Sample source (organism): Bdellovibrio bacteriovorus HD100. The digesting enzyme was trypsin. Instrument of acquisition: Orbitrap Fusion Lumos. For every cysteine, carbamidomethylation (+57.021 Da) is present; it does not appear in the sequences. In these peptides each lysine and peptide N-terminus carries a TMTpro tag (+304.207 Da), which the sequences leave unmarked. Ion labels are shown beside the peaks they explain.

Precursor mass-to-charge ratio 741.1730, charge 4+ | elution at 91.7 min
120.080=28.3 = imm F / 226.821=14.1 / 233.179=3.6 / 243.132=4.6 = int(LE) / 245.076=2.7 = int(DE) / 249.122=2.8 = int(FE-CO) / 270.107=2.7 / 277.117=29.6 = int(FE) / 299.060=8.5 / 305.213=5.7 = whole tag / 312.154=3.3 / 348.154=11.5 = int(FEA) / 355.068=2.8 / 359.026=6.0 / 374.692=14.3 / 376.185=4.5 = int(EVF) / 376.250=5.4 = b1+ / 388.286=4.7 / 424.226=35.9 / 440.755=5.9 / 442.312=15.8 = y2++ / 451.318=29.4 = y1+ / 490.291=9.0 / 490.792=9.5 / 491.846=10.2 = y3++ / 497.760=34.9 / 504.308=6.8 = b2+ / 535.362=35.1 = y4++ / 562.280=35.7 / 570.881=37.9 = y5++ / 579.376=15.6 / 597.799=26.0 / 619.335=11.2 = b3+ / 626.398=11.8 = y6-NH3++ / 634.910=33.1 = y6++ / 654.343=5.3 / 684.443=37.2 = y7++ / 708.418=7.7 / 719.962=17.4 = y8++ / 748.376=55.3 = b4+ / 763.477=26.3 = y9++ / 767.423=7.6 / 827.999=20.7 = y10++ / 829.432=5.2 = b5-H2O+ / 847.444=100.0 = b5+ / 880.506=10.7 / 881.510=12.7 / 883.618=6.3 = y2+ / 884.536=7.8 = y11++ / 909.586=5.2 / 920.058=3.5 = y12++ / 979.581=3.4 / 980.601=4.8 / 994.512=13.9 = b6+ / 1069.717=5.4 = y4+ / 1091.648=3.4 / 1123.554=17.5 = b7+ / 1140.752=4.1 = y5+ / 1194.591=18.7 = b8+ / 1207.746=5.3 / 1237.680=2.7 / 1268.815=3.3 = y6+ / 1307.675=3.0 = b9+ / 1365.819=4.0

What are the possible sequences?
- AQDEVFEALESAVQASVKK [0.99]

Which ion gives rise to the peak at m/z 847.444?
m/z 847.444, ion b5+, the first 5 residues (AQDEV), charge 1+.

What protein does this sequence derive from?
Putative phosphoenolpyruvate carboxylase (Bd1052, Q6MP17), residues 55 to 73.

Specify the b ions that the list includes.
b1, b2, b3, b4, b5, b6, b7, b8 and b9.

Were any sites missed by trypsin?
1, namely after K18.